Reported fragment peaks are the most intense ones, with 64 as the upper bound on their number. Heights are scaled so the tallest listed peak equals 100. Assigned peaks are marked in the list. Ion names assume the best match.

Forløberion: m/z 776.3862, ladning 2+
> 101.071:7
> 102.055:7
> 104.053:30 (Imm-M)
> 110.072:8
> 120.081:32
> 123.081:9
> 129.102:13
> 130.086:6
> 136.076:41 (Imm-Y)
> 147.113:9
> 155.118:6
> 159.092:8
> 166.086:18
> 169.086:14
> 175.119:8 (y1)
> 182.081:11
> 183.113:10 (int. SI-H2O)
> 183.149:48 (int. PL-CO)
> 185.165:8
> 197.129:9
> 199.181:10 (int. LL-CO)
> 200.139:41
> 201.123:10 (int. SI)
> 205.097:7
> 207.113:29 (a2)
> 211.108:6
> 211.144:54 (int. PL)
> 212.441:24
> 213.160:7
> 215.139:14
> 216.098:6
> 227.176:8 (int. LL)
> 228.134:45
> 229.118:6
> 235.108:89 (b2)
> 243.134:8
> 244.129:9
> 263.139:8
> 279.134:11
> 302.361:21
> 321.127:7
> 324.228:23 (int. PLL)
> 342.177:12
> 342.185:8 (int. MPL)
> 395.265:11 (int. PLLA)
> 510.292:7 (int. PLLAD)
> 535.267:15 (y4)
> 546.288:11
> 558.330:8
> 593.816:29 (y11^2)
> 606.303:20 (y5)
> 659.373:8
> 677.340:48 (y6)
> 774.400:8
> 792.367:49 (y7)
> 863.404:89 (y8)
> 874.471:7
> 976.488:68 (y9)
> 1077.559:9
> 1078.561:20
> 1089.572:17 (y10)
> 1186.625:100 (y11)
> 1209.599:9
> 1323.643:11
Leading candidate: YAMPLLADAASIC(cam)R (prob. 0.99)
Mods: carbamidomethylation on C13
Molecular formula: C67H110N18O20S2
Theoretical neutral mass: 1550.7585 Da
Error: -0.4 ppm
Matched intensity: 63%
Neutral mass: 1550.758 Da

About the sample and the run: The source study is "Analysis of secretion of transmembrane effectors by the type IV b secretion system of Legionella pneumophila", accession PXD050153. Biological source: Legionella pneumophila. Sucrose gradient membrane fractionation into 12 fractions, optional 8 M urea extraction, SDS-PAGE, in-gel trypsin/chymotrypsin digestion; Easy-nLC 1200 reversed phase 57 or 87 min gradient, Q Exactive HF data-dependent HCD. Enzyme used for proteolysis: trypsin. The fragments were produced by HCD.